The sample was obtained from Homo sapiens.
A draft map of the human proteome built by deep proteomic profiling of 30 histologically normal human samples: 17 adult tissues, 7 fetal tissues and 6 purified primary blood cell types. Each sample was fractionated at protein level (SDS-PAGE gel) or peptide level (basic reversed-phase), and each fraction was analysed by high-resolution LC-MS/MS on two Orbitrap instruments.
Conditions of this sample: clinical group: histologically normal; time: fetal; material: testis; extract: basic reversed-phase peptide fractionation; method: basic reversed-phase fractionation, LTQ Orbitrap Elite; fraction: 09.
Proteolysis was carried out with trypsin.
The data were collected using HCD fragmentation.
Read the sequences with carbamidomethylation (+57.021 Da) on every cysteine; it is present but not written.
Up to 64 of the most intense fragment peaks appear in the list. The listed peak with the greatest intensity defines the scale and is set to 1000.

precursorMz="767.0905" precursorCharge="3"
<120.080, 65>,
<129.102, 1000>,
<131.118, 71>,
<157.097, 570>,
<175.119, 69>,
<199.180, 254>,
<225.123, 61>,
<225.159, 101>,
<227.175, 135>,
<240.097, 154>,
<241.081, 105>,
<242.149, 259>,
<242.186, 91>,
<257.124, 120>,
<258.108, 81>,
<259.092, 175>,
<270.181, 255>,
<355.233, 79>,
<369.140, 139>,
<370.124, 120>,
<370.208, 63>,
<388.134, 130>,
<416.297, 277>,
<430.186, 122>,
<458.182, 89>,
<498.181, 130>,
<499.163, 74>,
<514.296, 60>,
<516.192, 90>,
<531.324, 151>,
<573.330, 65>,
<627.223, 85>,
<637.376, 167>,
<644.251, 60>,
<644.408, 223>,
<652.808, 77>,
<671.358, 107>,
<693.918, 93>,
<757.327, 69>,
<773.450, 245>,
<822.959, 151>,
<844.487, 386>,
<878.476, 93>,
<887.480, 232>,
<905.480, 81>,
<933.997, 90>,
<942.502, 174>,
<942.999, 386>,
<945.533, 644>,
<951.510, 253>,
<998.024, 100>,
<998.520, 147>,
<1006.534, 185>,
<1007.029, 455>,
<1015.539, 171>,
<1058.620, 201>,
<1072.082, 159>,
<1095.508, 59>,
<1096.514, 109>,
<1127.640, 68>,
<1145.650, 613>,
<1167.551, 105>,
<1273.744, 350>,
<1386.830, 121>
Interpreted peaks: y3 +RLK (416.297); y4 +D (531.324); y5 +I (644.408); y6 +E (773.450); y7 +A (844.487); y8 +T (945.533); y9 +L (1058.620); y10 +S (1145.650); y10++ (573.330); y11 +K (1273.744); y11++ (637.376); y12 +I (1386.830); y12++ (693.918); y14++ +EE (822.959); y15++ +E (887.480); y16++ +Q (951.510); y17++ +Q (1015.539); y18++ +L (1072.082); b1 +(carb)-L (157.097); b2 +L (270.181); y4-NH3 (514.296); y10-H2O (1127.640); y15-H2O++ (878.476); y16-NH3++ (942.999); y17-H2O++ (1006.534); y17-NH3++ (1007.029); a1 (129.102); a2 (242.186); internal-QE-H2O (240.097); internal-EE-H2O (241.081); internal-LQ (242.149); internal-QQ (257.124); internal-QE (258.108); internal-EE (259.092); internal-EEE-H2O (370.124); internal-LQQ (370.208); internal-EEE (388.134); internal-QEEE (516.192)
Candidates:
1. (carb)-LLQQEEEIKSLTAEIDRLK | 0.99
Chemical formula: C99H171N27O35
Error: +2.9 ppm
Protein: Arginine--tRNA ligase, cytoplasmic (RARS1, P54136)
Location: 12-30
Protein's organism: Homo sapiens
Neutral mass: 2298.250 Da
Residues whose order the peaks leave open: R17-K19